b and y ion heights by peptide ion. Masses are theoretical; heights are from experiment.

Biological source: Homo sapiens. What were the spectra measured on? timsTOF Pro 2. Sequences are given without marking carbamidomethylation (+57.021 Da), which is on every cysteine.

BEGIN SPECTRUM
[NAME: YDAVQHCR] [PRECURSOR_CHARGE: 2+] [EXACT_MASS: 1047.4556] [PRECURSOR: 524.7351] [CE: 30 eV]
idx | m/e | Relative intensity | label
---: | ---: | ---: | ---:
1 | 279.10 | 18 | b2
2 | 350.13 | 70 | b3
3 | 472.21 | 45 | y3
4 | 600.27 | 87 | y4
5 | 699.34 | 44 | y5
6 | 770.37 | 100 | y6
7 | 885.40 | 34 | y7
END SPECTRUM

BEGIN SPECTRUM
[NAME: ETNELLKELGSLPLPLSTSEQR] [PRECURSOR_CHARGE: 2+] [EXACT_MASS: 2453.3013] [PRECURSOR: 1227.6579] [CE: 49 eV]
idx | m/e | Relative intensity | label
---: | ---: | ---: | ---:
1 | 700.35 | 100 | b6
2 | 917.47 | 62 | y8
3 | 957.49 | 27 | b8
4 | 1214.63 | 27 | b11
5 | 1327.71 | 62 | b12
END SPECTRUM

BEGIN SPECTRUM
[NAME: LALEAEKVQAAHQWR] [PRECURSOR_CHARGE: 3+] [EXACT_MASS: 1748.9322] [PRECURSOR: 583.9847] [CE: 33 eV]
idx | m/e | Relative intensity | label
---: | ---: | ---: | ---:
1 | 298.21 | 31 | b3
2 | 361.20 | 100 | y2
3 | 448.73 | 11 | y7++
4 | 489.26 | 41 | y3
5 | 498.26 | 44 | y8++
6 | 562.31 | 52 | y9++
7 | 562.82 | 39 | b11++
8 | 626.32 | 19 | y4
9 | 626.83 | 27 | y10++
10 | 627.33 | 18 | b6
11 | 662.35 | 37 | y11++
12 | 697.35 | 35 | y5
13 | 726.87 | 43 | y12++
14 | 768.39 | 32 | y6
15 | 783.41 | 20 | y13++
16 | 896.45 | 8 | y7
17 | 995.52 | 8 | y8
18 | 1123.61 | 8 | y9
END SPECTRUM